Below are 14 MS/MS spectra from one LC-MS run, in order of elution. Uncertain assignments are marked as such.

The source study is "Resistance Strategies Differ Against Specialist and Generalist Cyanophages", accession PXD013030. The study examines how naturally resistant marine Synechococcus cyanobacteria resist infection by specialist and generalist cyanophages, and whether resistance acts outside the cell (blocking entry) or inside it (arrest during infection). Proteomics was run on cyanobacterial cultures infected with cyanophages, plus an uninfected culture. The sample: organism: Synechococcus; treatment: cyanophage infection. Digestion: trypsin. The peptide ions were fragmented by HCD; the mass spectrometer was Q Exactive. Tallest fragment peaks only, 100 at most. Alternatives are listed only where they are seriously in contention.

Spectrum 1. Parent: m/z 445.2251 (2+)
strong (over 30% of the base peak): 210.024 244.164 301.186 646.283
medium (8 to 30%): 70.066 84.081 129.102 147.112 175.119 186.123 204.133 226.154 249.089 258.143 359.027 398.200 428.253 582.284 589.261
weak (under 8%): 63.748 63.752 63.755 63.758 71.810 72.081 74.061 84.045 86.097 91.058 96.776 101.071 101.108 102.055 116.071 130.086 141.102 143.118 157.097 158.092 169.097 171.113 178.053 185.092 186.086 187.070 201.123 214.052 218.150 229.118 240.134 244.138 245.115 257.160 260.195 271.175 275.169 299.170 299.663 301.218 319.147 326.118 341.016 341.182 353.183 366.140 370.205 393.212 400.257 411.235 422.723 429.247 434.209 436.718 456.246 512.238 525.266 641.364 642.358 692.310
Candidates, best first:
1. TM[+15.9949]K[+57.0215]PDPK (85%)
Annotated peaks:
147.112 y(1)
244.164 y(2)
456.246 y(4)
641.364 y(5)
249.089 b(2)
434.209 b(3)
646.283 b(5)
129.102 y(1)-H2O
130.086 y(1)-NH3
226.154 y(2)-H2O
341.182 y(3)-H2O
185.092 b(2)-CH4SO
370.205 b(3)-CH4SO
582.284 b(5)-CH4SO
74.061 a(1)
398.200 int K[+57.0215]PD
70.066 immonium P
84.081 immonium K-NH3
101.108 immonium K

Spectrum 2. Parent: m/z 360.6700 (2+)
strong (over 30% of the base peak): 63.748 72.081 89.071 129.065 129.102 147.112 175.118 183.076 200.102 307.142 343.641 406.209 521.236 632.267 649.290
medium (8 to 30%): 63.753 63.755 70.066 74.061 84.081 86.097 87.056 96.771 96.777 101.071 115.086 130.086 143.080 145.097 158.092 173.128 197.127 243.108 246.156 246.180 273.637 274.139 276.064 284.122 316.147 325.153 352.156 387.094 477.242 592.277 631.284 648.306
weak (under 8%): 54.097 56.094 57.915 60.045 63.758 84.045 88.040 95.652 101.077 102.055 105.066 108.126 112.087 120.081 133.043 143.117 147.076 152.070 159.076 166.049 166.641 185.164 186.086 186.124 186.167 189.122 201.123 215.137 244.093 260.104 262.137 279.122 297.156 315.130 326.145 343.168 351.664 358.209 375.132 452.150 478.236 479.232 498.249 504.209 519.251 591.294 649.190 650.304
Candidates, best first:
1. AGN[+0.9840]AVC[+57.0215]K (95%)
Annotated peaks:
147.112 y(1)
307.142 y(2)
406.209 y(3)
477.242 y(4)
592.277 y(5)
649.290 y(6)
325.153 y(6)++
129.065 b(2)
244.093 b(3)
315.130 b(4)
129.102 y(1)-H2O
130.086 y(1)-NH3
632.267 y(6)-NH3
101.071 a(2)
351.664 p-H2O++
352.156 p-NH3++
72.081 immonium V
84.081 immonium K-NH3
133.043 immonium C(cam)

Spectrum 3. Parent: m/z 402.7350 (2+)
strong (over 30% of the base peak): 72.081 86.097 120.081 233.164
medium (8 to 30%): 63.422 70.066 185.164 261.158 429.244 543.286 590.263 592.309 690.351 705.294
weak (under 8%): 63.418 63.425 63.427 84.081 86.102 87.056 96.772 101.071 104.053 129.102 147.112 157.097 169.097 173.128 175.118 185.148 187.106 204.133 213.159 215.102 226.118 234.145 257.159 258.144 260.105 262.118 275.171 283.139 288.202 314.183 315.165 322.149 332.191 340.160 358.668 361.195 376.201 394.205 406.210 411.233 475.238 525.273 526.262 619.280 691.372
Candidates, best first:
1. IVIM[+15.9949]AGGK (85%)
Annotated peaks:
147.112 y(1)
204.133 y(2)
332.191 y(4)
592.309 y(6)
691.372 y(7)
213.159 b(2)
129.102 y(1)-H2O
187.106 y(2)-NH3
314.183 y(4)-H2O
315.165 y(4)-NH3
185.164 a(2)
72.081 immonium V
84.081 immonium K-NH3
86.097 immonium L/I
104.053 immonium M

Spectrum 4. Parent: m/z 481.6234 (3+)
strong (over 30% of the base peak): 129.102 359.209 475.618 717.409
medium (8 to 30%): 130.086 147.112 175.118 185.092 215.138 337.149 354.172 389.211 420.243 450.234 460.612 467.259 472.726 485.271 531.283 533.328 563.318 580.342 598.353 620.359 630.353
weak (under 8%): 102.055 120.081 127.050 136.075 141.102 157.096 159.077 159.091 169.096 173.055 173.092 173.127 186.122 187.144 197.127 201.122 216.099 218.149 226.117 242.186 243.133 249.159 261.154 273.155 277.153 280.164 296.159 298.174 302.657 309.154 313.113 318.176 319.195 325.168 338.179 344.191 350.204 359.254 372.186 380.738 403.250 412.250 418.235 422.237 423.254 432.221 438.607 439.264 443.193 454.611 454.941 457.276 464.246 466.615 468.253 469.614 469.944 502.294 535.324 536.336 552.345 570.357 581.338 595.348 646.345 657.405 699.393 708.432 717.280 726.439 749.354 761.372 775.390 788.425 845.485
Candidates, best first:
1. EGK[+57.0215]LLKPSITTAK (55%)
2. [+57.0215]-EGKLLKPSITTAK (15%)
The doubt is over which residue is modified.
Annotated peaks (top candidate):
147.112 y(1)
218.149 y(2)
319.195 y(3)
420.243 y(4)
533.328 y(5)
620.359 y(6)
717.409 y(7)
359.209 y(7)++
423.254 y(8)++
536.336 y(10)++
657.405 y(12)++
438.607 y(12)+++
372.186 b(3)
485.271 b(4)
598.353 b(5)
726.439 b(6)
412.250 b(7)++
129.102 y(1)-H2O
130.086 y(1)-NH3
201.122 y(2)-NH3
699.393 y(7)-H2O
350.204 y(7)-H2O++
354.172 b(3)-H2O
467.259 b(4)-H2O
580.342 b(5)-H2O
708.432 b(6)-H2O
403.250 b(7)-H2O++
102.055 a(1)
159.077 a(2)
344.191 a(3)
457.276 a(4)
570.357 a(5)
475.618 p-H2O+++
157.096 int PS-CO
173.092 int TA
185.092 int PS
187.144 int IT-CO
197.127 int IT-H2O
215.138 int IT
242.186 int LK
280.164 int PSI-H2O
298.174 int PSI

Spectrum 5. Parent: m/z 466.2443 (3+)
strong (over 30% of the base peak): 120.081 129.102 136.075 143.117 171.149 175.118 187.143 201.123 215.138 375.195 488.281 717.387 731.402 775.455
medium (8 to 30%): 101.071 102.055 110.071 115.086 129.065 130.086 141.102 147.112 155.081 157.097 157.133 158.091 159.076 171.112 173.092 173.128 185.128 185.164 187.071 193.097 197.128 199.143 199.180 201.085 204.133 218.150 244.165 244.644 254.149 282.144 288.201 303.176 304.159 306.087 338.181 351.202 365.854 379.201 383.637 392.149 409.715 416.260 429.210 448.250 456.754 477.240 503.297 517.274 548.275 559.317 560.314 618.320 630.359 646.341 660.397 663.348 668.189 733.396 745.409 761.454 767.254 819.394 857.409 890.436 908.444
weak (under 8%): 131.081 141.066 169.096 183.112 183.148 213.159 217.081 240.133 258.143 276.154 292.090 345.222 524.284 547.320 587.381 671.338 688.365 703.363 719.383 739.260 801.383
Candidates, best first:
1. LSHPLDSSAIAER picked at isotope +1 (99%)
Annotated peaks:
175.118 y(1)
304.159 y(2)
375.195 y(3)
488.281 y(4)
244.644 y(4)++
559.317 y(5)
201.123 b(2)
338.181 b(3)
663.348 b(6)
908.444 b(9)
158.091 y(1)-NH3
183.112 b(2)-H2O
819.394 b(8)-H2O
890.436 b(9)-H2O
173.128 a(2)
102.055 immonium E
110.071 immonium H

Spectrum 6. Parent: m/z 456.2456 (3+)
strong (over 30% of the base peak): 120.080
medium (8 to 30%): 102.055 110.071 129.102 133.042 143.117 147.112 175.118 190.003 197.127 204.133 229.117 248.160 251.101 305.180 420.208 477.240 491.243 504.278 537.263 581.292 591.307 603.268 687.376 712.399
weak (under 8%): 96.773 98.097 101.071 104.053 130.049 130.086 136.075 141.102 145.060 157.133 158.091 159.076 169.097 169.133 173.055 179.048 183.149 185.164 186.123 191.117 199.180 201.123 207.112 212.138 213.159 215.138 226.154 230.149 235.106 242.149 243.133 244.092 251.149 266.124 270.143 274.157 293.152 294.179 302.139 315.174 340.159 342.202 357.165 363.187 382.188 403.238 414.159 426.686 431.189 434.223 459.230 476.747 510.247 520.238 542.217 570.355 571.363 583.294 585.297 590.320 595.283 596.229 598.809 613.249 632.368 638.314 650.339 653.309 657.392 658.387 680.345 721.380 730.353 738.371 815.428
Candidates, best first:
1. [+57.0215]-IMIHQPLGGTSR (70%)
Annotated peaks:
175.118 y(1)
477.240 y(5)
590.320 y(6)
687.376 y(7)
815.428 y(8)
476.747 y(9)++
598.809 y(11)++
680.345 b(5)
158.091 y(1)-NH3
459.230 y(5)-H2O
143.117 a(1)
274.157 a(2)
101.071 immonium Q
104.053 immonium M
110.071 immonium H

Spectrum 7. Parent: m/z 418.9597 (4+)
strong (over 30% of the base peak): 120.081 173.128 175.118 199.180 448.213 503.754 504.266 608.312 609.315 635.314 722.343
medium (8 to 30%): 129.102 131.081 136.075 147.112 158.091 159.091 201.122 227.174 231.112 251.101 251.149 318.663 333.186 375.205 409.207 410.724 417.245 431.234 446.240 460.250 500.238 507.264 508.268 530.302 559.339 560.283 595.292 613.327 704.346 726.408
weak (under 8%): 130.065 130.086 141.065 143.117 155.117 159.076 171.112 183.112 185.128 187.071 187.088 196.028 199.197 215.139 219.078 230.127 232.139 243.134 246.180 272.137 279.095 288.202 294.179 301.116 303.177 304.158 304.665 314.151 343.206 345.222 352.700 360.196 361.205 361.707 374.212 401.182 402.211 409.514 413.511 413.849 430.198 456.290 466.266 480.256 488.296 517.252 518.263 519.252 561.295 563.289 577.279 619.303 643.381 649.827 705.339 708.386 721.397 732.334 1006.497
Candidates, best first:
1. LRGDGHIAADFADGTR picked at isotope +1 (99%)
Annotated peaks:
175.118 y(1)
333.186 y(3)
448.213 y(4)
519.252 y(5)
318.663 b(6)++
375.205 b(7)++
410.724 b(8)++
446.240 b(9)++
1006.497 b(10)
503.754 b(10)++
158.091 y(1)-NH3
430.198 y(4)-H2O
402.211 b(8)-NH3++
120.081 immonium F

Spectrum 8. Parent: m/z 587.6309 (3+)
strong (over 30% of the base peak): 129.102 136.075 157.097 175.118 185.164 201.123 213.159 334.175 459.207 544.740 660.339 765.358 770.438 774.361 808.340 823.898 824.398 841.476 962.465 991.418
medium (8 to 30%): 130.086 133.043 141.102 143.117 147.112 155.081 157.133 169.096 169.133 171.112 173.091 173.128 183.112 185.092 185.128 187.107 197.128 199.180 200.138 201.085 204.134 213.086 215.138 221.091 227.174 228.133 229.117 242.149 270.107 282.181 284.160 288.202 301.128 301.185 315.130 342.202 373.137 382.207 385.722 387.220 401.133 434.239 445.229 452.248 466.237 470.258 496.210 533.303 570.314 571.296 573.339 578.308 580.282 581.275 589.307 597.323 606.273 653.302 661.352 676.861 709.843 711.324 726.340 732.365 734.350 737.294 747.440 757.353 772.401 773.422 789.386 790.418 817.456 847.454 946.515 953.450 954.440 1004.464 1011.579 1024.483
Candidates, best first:
1. IVELGSHAELMNAYGR picked at isotope +1 (99%)
Annotated peaks:
175.118 y(1)
466.237 y(4)
580.282 y(5)
711.324 y(6)
824.398 y(7)
953.450 y(8)
1024.483 y(9)
581.275 y(10)++
653.302 y(12)++
709.843 y(13)++
774.361 y(14)++
823.898 y(15)++
213.159 b(2)
342.202 b(3)
765.358 y(14)-H2O++
185.164 a(2)
136.075 immonium Y

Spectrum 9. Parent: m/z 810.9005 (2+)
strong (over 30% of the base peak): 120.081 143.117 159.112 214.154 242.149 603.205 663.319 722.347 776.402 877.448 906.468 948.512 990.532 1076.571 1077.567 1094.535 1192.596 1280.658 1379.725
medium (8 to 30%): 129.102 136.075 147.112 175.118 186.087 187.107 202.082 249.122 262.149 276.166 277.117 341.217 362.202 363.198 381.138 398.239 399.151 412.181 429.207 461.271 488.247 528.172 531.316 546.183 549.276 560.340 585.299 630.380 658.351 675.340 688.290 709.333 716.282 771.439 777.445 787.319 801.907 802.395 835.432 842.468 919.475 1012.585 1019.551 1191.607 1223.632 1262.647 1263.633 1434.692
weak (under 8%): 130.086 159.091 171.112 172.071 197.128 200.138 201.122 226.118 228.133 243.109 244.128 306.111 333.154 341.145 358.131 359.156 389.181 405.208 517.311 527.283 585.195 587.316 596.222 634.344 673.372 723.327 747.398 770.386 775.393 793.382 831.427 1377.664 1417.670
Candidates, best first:
1. SVGNAN[+0.9840]SLTINWTSR (50%)
2. SVGN[+0.9840]ANSLTINWTSR (50%)
The doubt is over which residue is modified.
Annotated peaks (top candidate):
175.118 y(1)
262.149 y(2)
363.198 y(3)
549.276 y(4)
663.319 y(5)
776.402 y(6)
877.448 y(7)
990.532 y(8)
1077.567 y(9)
1192.596 y(10)
1263.633 y(11)
1377.664 y(12)
1434.692 y(13)
187.107 b(2)
244.128 b(3)
429.207 b(5)
1417.670 y(13)-NH3
709.333 y(13)-NH3++
226.118 b(3)-H2O
341.145 b(4)-NH3
412.181 b(5)-NH3
159.112 a(2)
243.109 int GNA
159.091 immonium W

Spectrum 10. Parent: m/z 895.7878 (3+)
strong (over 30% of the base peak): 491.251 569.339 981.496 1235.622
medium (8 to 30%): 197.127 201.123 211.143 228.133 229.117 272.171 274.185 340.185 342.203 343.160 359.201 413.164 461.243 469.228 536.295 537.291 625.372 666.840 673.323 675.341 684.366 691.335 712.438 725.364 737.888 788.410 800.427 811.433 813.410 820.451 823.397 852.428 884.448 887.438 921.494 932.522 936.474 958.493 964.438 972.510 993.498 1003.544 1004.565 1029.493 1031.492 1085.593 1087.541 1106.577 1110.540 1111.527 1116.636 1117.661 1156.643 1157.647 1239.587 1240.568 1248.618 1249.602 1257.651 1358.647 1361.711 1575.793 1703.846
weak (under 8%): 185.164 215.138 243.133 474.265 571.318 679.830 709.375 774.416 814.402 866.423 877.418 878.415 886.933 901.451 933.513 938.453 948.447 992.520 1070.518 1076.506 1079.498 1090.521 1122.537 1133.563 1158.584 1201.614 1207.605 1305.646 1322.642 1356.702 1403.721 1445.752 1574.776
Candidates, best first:
1. LNDLETHLGIEPLEEPAEDPISPR picked at isotope +1 (99%)
Annotated peaks:
272.171 y(2)
359.201 y(3)
569.339 y(5)
684.366 y(6)
813.410 y(7)
884.448 y(8)
981.496 y(9)
491.251 y(9)++
1110.540 y(10)
1239.587 y(11)
725.364 y(13)++
228.133 b(2)
343.160 b(3)
823.397 b(7)
936.474 b(8)
993.498 b(9)
1106.577 b(10)
1235.622 b(11)
666.840 b(12)++
1445.752 b(13)
1703.846 b(15)
852.428 b(15)++
866.423 y(8)-H2O
340.185 int IEP
413.164 int PAED
469.228 int EPLE

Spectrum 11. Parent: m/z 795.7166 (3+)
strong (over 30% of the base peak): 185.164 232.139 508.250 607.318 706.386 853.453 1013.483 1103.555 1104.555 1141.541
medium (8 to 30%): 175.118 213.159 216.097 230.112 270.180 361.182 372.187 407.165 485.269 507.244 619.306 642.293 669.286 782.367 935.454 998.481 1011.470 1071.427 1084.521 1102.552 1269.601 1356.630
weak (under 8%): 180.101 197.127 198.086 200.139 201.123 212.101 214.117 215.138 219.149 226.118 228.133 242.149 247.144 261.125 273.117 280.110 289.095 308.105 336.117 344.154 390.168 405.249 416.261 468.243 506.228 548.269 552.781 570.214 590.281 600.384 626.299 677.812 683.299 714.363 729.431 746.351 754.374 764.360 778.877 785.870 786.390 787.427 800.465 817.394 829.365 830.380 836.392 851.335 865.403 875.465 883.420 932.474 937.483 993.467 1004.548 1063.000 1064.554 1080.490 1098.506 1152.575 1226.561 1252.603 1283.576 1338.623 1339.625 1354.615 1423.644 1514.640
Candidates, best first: no peptide assigned

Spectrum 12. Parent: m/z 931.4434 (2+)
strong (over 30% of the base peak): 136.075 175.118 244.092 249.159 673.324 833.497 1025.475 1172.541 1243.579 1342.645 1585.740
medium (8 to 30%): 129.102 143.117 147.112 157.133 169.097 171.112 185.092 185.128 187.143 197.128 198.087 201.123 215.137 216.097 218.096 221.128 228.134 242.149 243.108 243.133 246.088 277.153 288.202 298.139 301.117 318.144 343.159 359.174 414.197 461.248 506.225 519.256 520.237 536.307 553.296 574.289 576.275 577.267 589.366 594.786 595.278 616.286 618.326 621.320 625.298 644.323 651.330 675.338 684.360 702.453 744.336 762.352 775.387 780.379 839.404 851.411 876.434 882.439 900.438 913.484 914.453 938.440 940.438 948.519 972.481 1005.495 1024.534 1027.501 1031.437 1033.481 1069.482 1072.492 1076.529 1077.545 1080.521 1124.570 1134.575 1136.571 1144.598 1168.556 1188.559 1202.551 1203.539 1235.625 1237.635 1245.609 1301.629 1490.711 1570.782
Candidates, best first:
1. YIN[+0.9840]QVAFSSAEDFLEK (90%)
2. YINQ[+0.9840]VAFSSAEDFLEK (5%)
The doubt is over which residue is modified.
Annotated peaks (top candidate):
147.112 y(1)
536.307 y(4)
651.330 y(5)
780.379 y(6)
851.411 y(7)
938.440 y(8)
1025.475 y(9)
1172.541 y(10)
1243.579 y(11)
1342.645 y(12)
1585.740 y(14)
277.153 b(2)
520.237 b(4)
129.102 y(1)-H2O
249.159 a(2)
343.159 int N[+0.9840]QV
414.197 int N[+0.9840]QVA
136.075 immonium Y

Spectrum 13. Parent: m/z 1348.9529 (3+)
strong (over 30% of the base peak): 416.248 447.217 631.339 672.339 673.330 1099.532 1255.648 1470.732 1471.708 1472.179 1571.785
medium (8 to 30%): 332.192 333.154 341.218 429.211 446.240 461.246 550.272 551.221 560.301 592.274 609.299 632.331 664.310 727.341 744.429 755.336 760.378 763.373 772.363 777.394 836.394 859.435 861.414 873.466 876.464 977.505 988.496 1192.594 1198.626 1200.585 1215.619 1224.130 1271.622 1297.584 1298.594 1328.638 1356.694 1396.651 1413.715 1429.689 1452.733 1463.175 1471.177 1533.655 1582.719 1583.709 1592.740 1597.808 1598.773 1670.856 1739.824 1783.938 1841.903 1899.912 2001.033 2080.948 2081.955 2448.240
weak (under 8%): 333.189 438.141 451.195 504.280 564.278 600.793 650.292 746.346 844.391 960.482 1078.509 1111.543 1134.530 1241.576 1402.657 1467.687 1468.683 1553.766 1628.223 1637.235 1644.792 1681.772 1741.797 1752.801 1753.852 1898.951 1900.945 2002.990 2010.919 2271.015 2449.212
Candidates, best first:
1. NAFLYYPIQYEGQEC[+57.0215]SNNIFYTGATPNQQSEPATK picked at isotope +1 (50%)
2. NAFLYYPIQYEGQEC[+57.0215]SN[+0.9840]NIFYTGATPNQQSEPATK (15%)
3. NAFLYYPIQYEGQEC[+57.0215]SNN[+0.9840]IFYTGATPNQQSEPATK (15%)
Annotated peaks (top candidate):
416.248 y(4)
632.331 y(6)
760.378 y(7)
1099.532 y(10)
550.272 y(10)++
1200.585 y(11)
600.793 y(11)++
1271.622 y(12)
1328.638 y(13)
1429.689 y(14)
1592.740 y(15)
1739.824 y(16)
333.154 b(3)
446.240 b(4)
609.299 b(5)
772.363 b(6)
1402.657 b(11)
861.414 y(16)-H2O++
1628.223 y(29)-NH3++
429.211 b(4)-NH3
592.274 b(5)-NH3
755.336 b(6)-NH3

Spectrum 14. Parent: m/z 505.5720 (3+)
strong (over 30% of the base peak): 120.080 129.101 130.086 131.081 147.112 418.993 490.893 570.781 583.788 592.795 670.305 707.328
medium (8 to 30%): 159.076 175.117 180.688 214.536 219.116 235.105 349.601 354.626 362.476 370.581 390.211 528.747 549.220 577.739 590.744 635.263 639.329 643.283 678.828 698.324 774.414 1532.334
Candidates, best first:
1. TGGDPLELFETAVK + a calcium ion in place of two protons (+37.947 Da) (site open) (40%)
Annotated peaks:
147.112 y(1)
592.795 y(10)++
707.328 y(13)++
159.076 b(2)
670.305 b(7)
129.101 y(1)-H2O
130.086 y(1)-NH3
583.788 y(10)-H2O++
698.324 y(13)-H2O++
131.081 a(2)
120.080 immonium F